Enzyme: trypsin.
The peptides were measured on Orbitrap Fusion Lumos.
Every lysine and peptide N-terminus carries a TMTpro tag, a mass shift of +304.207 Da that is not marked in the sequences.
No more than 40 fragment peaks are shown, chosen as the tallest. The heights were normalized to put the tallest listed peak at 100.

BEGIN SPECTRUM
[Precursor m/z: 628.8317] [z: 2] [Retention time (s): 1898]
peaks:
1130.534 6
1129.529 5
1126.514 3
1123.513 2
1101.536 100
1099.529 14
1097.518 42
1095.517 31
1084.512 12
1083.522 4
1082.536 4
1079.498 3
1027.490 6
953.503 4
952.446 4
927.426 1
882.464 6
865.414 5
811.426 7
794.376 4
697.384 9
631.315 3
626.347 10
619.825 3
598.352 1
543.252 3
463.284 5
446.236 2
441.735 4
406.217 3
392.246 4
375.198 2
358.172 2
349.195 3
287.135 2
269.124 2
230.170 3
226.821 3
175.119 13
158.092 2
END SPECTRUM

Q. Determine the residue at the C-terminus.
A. R, arginine.

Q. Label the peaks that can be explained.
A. 158.092 (y1-17), 175.119 (y1), 287.135 (y2-17), 358.172 (y3-17), 375.198 (y3), 392.246 (b1), 446.236 (y4), 463.284 (b2), 543.252 (y5-17), 598.352 (a3), 619.825 (precursor-18^2+), 626.347 (b3), 631.315 (y6), 697.384 (b4), 794.376 (y7), 811.426 (b5), 865.414 (y8), 882.464 (b6), 953.503 (b7), 1082.536 (b8)

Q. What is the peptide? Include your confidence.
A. SAYANAAER, probability 99%

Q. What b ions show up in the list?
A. b1, b2, b3, b4, b5, b6, b7 and b8.

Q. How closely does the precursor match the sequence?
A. We calculate m/z 628.8314, so the error is +0.6 ppm.

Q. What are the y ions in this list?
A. y1, y3, y4, y6, y7 and y8.